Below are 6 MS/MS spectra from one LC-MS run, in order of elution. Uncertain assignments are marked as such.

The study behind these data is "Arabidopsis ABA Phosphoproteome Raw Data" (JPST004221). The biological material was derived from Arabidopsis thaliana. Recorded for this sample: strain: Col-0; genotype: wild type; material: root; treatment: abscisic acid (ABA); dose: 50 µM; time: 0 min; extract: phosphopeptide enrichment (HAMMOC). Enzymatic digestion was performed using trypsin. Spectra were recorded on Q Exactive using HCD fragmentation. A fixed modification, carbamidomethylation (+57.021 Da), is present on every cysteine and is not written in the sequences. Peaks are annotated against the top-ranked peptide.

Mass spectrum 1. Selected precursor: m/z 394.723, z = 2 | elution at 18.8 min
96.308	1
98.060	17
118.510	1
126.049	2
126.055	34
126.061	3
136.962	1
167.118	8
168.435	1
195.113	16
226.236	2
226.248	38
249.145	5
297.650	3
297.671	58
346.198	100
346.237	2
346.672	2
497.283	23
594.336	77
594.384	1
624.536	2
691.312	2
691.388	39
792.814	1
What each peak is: -
Proposed peptide: no confident match

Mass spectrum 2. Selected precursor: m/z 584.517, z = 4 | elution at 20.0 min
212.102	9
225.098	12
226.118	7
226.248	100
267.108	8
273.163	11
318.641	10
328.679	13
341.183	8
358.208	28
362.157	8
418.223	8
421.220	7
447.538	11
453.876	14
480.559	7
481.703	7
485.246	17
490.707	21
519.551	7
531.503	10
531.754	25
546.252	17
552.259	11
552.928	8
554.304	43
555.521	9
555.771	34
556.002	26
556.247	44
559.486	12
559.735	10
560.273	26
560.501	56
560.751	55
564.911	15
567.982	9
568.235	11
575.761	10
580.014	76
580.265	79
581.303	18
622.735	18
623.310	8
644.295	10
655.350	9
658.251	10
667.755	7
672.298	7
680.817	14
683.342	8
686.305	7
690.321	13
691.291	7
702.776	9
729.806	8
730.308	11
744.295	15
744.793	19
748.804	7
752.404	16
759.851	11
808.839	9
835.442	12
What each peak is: -
Proposed peptide: unidentified

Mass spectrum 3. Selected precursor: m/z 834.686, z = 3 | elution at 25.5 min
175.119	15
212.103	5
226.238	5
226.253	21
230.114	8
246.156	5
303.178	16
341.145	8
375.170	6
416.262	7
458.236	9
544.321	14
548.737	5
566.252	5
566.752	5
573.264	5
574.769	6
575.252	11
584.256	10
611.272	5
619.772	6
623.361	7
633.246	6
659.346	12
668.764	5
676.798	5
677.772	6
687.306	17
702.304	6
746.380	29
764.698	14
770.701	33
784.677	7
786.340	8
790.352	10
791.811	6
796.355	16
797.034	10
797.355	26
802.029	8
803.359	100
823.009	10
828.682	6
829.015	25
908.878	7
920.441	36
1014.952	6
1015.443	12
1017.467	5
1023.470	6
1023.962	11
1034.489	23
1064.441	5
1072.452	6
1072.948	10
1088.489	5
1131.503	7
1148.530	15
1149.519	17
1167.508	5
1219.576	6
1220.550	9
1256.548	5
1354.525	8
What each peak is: -
Proposed peptide: not identified

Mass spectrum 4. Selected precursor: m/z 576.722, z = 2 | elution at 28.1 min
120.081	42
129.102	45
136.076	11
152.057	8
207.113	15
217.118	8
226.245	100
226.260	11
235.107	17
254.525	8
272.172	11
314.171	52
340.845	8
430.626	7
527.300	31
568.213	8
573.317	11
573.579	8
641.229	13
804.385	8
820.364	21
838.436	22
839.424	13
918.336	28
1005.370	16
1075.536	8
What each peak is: y2 +PR (272.172); y5 +SDS[Phospho] (641.229); y8 +GGY (918.336); y9 +S (1005.370); b2 +FS (235.107); y8-98 (820.364); a2 (207.113); precursor-17^2 (568.213); Imm-F (120.081); Imm-Y (136.076)
Proposed peptide: FSGGYSDS[Phospho]PR
Confidence in the match: moderate, 65%
Not ruled out: FSGGYS[Phospho]DSPR - very low, 15%; another sequence or form - very low, 20%
The site of the modification is ambiguous.

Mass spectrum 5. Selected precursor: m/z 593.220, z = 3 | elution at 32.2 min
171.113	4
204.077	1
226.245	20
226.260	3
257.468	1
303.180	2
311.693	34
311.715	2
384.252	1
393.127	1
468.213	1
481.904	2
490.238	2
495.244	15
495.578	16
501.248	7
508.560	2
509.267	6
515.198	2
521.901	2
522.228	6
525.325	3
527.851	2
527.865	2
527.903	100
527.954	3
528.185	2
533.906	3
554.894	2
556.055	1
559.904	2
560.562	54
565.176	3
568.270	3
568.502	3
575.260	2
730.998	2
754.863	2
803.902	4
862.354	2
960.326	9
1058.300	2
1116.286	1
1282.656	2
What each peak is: -
Proposed peptide: unassigned

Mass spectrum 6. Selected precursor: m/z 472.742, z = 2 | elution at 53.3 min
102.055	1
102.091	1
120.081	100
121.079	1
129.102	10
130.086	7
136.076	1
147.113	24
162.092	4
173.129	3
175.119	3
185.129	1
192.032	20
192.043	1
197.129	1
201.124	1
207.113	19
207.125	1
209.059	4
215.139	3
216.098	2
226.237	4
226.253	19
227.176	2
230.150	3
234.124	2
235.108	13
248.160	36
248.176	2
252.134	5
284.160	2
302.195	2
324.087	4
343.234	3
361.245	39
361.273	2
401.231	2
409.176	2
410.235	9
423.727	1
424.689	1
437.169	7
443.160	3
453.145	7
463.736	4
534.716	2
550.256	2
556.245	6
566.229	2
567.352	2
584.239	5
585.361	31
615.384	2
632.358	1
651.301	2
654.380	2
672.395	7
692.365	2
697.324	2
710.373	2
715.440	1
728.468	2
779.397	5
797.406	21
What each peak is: -
Proposed peptide: none found